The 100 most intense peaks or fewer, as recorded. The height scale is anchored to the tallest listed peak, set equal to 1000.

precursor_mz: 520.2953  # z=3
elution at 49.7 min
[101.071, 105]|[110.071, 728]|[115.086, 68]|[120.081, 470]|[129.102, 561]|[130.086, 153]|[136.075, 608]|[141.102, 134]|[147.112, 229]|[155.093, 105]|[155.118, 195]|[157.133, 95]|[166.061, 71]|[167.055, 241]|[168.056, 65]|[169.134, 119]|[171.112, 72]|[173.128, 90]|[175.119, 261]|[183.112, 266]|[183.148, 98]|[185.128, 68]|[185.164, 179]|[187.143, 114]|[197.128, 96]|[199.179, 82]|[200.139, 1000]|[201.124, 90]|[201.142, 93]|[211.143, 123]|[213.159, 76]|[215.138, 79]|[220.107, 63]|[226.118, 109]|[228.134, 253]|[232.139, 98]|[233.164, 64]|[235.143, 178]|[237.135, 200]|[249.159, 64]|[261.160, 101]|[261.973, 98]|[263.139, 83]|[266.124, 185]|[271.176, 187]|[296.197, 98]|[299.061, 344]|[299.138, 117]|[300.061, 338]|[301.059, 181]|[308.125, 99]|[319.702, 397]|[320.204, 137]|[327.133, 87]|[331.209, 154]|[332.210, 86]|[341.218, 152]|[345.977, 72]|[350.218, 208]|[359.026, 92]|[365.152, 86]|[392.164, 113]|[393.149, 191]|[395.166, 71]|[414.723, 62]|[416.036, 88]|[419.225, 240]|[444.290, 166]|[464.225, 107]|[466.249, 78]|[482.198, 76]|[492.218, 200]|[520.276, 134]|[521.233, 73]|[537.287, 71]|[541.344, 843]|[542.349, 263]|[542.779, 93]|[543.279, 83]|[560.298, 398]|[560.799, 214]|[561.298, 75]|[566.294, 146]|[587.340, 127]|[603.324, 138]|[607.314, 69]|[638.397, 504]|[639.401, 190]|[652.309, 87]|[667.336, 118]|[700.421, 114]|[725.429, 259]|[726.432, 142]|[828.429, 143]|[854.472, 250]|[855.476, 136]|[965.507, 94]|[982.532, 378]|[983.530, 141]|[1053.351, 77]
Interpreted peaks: 175.119 -> y1 +R, 232.139 -> y2 +G, 331.209 -> y3 +V, 444.290 -> y4 +L, 541.344 -> y5 +P, 271.176 -> y5(2+), 638.397 -> y6 +P, 319.702 -> y6(2+), 725.429 -> y7 +S, 854.472 -> y8 +E, 982.532 -> y9 +Q, 560.298 -> y10(2+) +H, 228.134 -> b2 +NL, 341.218 -> b3 +L, 419.225 -> y8-NH3(2+), 965.507 -> y9-NH3, 200.139 -> a2, 350.218 -> internal-LVH, 395.166 -> internal-HQE, 482.198 -> internal-HQES, 101.071 -> imm Q, 110.071 -> imm H, 201.142 -> a2 iso1, 320.204 -> y6(2+) iso1, 542.349 -> y5 iso1, 560.799 -> y10(2+) iso1, 561.298 -> y10(2+) iso2, 639.401 -> y6 iso1, 726.432 -> y7 iso1, 855.476 -> y8 iso1, 983.530 -> y9 iso1
Peptide matches:
#1 NLLVHQESPPLVGR 99%
Modifications: none | Monoisotopic mass: 1557.8627 Da | Precursor mass error: +0.9 ppm | Explained intensity: 46% | Bond coverage: 12 of 13 | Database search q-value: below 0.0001 | Species: Drosophila melanogaster

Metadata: Taxon: Drosophila melanogaster. The protease used was trypsin. MS instrument: Q Exactive | fragmentation: HCD.